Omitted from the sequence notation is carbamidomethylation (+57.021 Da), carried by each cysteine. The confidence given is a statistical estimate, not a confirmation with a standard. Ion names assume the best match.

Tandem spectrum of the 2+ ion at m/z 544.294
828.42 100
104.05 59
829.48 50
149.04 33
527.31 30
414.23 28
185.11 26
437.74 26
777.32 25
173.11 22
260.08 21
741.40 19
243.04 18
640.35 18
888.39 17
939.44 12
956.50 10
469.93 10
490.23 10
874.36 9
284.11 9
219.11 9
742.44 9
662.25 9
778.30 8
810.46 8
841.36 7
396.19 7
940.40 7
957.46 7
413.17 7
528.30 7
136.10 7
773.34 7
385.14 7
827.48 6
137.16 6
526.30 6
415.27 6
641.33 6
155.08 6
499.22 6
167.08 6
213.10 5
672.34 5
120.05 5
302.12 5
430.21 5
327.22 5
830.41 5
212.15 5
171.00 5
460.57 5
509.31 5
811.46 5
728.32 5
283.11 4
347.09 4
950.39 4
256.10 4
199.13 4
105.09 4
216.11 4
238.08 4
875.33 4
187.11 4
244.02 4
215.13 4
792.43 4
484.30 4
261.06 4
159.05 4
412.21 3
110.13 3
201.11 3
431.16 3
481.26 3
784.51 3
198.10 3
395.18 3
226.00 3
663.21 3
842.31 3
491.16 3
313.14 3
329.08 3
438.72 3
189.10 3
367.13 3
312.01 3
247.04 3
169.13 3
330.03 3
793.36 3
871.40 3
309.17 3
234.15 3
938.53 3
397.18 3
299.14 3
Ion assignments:
185.11	y(1) +R[Label:13C(6)15N(4)]
256.10	y(2) +A
327.22	y(3) +A
414.23	y(4) +S
527.31	y(5) +I
640.35	y(6) +L
741.40	y(7) +T
828.42	y(8) +S
956.50	y(9) +Q
260.08	b(2) +MQ
347.09	b(3) +S
167.08	y(1)-H2O
238.08	y(2)-H2O
309.17	y(3)-H2O
396.19	y(4)-H2O
509.31	y(5)-H2O
810.46	y(8)-H2O
938.53	y(9)-H2O
939.44	y(9)-NH3
469.93	y(9)-H2O^2+
243.04	b(2)-NH3
329.08	b(3)-H2O
430.21	b(4)-H2O
415.27	y(4) 13C
528.30	y(5) 13C
641.33	y(6) 13C
742.44	y(7) 13C
829.48	y(8) 13C
940.40	y(9)-NH3 13C
957.46	y(9) 13C
Plausible peptides:
1) MQSTLISAAR[Label:13C(6)15N(4)] [near certain, 99%]
Molecular formula: C38[13C]6H80N10[15N]4O15S | Monoisotopic mass: 1086.5731 Da | Backbone bonds with an ion: 9 of 9 | Organism: Homo sapiens | Observed mass: 1086.573 Da | Order not fixed by the main ion series: none

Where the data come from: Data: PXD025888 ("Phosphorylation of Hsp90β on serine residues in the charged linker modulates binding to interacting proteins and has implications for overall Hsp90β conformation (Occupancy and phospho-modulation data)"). The biological source of the sample is Homo sapiens. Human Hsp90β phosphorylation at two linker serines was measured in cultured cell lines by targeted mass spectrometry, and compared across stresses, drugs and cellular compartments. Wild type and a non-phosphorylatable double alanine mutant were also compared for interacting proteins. MS instrument: Orbitrap Fusion. Fragment m/z values are accurate only to about 0.5.